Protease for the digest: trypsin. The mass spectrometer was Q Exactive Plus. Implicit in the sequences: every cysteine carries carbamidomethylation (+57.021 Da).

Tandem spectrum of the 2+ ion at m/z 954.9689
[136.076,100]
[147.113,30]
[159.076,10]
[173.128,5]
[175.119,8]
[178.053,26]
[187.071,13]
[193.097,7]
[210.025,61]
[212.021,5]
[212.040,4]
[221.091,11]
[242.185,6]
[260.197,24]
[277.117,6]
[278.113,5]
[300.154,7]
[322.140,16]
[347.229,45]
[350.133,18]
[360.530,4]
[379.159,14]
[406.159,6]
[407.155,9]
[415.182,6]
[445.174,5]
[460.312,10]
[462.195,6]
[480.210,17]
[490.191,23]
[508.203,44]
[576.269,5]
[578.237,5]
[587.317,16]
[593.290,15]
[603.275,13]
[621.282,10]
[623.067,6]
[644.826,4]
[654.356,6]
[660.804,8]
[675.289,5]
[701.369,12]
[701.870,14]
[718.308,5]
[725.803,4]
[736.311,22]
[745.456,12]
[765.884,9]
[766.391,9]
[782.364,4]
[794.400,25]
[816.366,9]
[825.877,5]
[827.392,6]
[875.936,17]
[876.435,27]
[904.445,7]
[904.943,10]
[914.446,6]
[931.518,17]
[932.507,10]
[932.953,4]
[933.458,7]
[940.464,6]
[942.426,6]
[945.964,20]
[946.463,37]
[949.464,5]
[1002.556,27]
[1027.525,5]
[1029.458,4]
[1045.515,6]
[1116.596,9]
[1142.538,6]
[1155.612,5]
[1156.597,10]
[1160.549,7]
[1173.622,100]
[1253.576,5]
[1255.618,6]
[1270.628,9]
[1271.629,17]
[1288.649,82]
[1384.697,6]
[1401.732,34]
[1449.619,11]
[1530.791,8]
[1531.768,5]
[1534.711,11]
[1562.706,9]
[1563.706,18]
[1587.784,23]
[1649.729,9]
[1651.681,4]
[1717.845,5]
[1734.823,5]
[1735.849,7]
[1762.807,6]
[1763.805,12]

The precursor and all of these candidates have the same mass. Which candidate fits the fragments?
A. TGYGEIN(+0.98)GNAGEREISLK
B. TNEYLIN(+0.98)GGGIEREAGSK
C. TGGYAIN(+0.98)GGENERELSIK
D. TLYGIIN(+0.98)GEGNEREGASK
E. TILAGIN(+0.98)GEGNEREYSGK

A - TGYGEIN(+0.98)GNAGEREISLK. Matching the b and y ions to the spectrum gives 30 for A, 9 for B, 16 for C, 3 for D and 3 for E.

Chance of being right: 99%
Annotated peaks:
- Y immonium, 136.076
- y1, 147.113
- b2, 159.076
- int(GE), 187.071
- int(GY-28), 193.097
- int(GY), 221.091
- y2-18, 242.185
- y2, 260.197
- int(GYG), 278.113
- int(GEI), 300.154
- b3, 322.140
- y3, 347.229
- int(YGE), 350.133
- b4, 379.159
- int(GYGE), 407.155
- int(GEIN(+0.98)), 415.182
- y4, 460.312
- a5, 480.210
- b5-18, 490.191
- b5, 508.203
- y11(2+), 587.317
- a6, 593.290
- b6-18, 603.275
- b6, 621.282
- y12(2+), 644.826
- y13(2+), 701.369
- y13(2+)+i, 701.870
- b7-18, 718.308
- b7, 736.311
- y6, 745.456
- y14(2+), 765.884
- y14(2+)+i, 766.391
- y15(2+), 794.400
- b16-18(2+), 816.366
- y16(2+), 875.936
- y16(2+)+i, 876.435
- y17(2+), 904.445
- y17(2+)+i, 904.943
- y8, 931.518
- precursor-18(2+), 945.964
- precursor-17(2+), 946.463
- y9, 1002.556
- y10, 1116.596
- y11-18, 1155.612
- y11-17, 1156.597
- y11, 1173.622
- y12-18, 1270.628
- y12-17, 1271.629
- y12, 1288.649
- y13-17, 1384.697
- y13, 1401.732
- b14, 1449.619
- y14, 1530.791
- a15, 1534.711
- b15, 1562.706
- y15, 1587.784
- b16, 1649.729
- a17, 1734.823
- b17, 1762.807
- b17+i, 1763.805